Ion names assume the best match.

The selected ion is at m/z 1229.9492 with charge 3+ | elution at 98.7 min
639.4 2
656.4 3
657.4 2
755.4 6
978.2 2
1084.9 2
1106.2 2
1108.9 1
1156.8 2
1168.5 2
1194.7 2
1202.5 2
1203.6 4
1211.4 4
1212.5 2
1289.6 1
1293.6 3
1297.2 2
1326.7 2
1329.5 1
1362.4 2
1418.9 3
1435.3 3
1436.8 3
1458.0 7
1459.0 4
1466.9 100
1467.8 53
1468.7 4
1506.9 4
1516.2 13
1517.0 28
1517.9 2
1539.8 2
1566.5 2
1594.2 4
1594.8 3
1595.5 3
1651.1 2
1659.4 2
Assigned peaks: [(1418.9, "y26^2"), (1466.9, "y27^2 +P"), (1517.0, "y28^2 +V"), (1566.5, "y29^2 +V"), (1594.8, "y30^2 +G"), (1659.4, "y31^2 +E"), (656.4, "b7"), (755.4, "b8 +V"), (1211.4, "b14"), (1293.6, "b26-18^2"), (657.4, "b7 isotope"), (1212.5, "b14 isotope")]
Best candidate: AAVEEGVVPGGGSTLIEVAM[Oxidation]YLDTIDTSKLSYEEK
Reliability: 0.90
Mods: oxidation on M20
Chemical formula: C161H259N37O59S
Calculated mass: 3686.8125 Da
Mass error: +3.6 ppm
From protein: Chaperonin GroEL (groEL, P0C923)
Observed mass: 3686.826 Da

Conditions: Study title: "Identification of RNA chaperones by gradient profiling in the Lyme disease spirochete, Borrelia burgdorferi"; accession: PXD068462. The sample was prepared from Borreliella burgdorferi. Cell lysate separated on 10-40% glycerol gradient into 20 fractions; filter-aided SDS/urea digestion with trypsin, C18 desalting; nanoAcquity BEH C18 nanoLC, LTQ Orbitrap Velos, top-10 data-dependent CID, label-free. Recorded for this sample: run type: fraction series; strain: B31-5A4; material: cell lysate; medium: BSK-II medium; extract: glycerol gradient 10-40% fraction; fraction: fraction 7. The proteins had been digested by trypsin. The mass spectrometer used was LTQ Orbitrap Velos, with CID as the fragmentation method. The fragment scans are low resolution (about ±0.5 m/z).